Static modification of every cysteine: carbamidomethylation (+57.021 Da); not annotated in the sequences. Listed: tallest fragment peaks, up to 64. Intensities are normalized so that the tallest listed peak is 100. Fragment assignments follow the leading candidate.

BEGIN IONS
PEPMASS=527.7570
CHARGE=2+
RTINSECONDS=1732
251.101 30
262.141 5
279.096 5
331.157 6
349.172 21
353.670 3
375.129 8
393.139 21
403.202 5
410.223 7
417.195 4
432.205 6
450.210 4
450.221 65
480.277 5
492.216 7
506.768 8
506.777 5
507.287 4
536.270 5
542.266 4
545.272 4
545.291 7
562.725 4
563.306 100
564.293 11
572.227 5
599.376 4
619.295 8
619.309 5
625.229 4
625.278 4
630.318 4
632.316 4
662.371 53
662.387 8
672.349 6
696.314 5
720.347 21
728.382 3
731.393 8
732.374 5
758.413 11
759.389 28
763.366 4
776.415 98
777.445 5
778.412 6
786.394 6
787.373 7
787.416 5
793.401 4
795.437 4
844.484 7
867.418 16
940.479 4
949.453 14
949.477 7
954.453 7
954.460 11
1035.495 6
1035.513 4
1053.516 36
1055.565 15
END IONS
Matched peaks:
a2	251.101
y2	262.141
b2	279.096
y3-H2O	331.157
y3	349.172
b3-H2O	375.129
b3	393.139
int LTSD	417.195
y4-H2O	432.205
y4	450.221
b4	492.216
y5-H2O	545.291
y5	563.306
y6	662.371
y7-H2O	758.413
y7-NH3	759.389
y7	776.415
Rank 1: DYNVLTSDK
Estimated confidence: firm, 99%
Monoisotopic mass: 1053.4979 Da
Mass error: +1.5 ppm
Share of listed intensity explained: 59%
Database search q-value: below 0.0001
Residues whose order the peaks leave open: D1-Y2, D8-K9
Apparently also in the isolation window: VSFTDTVER (2+, m/z 527.26): y5 619.309, y6 720.347, y7 867.418, y8 954.453

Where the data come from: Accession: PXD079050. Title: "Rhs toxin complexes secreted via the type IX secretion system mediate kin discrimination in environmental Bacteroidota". Sample origin: Chryseobacterium nematophagum. Conditions of this sample: material: culture supernatant (secreted proteins); time: overnight culture; extract: TCA precipitation. Proteins were proteolysed with trypsin. For these measurements the instrument was timsTOF HT.